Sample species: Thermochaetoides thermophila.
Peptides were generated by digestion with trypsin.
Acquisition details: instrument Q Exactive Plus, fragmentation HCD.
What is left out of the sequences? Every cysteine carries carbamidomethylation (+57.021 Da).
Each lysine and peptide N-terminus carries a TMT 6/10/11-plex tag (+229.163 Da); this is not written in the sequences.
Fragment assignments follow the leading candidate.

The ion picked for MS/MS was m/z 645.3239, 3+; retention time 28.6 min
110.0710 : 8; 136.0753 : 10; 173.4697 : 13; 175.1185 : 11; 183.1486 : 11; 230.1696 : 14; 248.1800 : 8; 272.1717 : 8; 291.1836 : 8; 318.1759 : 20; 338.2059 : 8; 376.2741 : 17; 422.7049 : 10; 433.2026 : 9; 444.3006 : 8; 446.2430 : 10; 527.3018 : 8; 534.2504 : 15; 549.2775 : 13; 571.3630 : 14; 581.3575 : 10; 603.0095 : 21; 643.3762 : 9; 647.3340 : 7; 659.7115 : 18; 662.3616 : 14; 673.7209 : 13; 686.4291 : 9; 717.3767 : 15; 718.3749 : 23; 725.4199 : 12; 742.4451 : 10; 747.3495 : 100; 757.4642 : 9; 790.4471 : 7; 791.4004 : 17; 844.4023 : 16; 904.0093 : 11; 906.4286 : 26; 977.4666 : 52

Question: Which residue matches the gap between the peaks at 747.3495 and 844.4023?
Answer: Measured gap 97.0528 versus residue mass 97.0528: a match to proline (P).

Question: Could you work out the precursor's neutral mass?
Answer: Evaluating 3 × (m/z − 1.00728) gives 1932.950 Da.

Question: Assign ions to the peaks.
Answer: 175.1185 (y1), 272.1717 (y2), 549.2775 (y4), 662.3616 (y5), 791.4004 (y6), 906.4286 (y7), 977.4666 (y8), 446.2430 (b2), 747.3495 (b4), 844.4023 (b5), 136.0753 (imm. Y), 230.1696 (intact tag)

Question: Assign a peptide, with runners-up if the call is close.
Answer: SEWDPIADEINYPR (confidence 0.90)

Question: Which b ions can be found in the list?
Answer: b2, b4 and b5.

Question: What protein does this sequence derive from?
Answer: Pseudouridylate synthase-like protein (CTHT_0004770, G0RXY9, Chaetomium thermophilum), residues 200 to 213.

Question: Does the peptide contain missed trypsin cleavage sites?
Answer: Count: 0.

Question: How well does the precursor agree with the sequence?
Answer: The computed m/z is 645.3213; the error is therefore +4.0 ppm.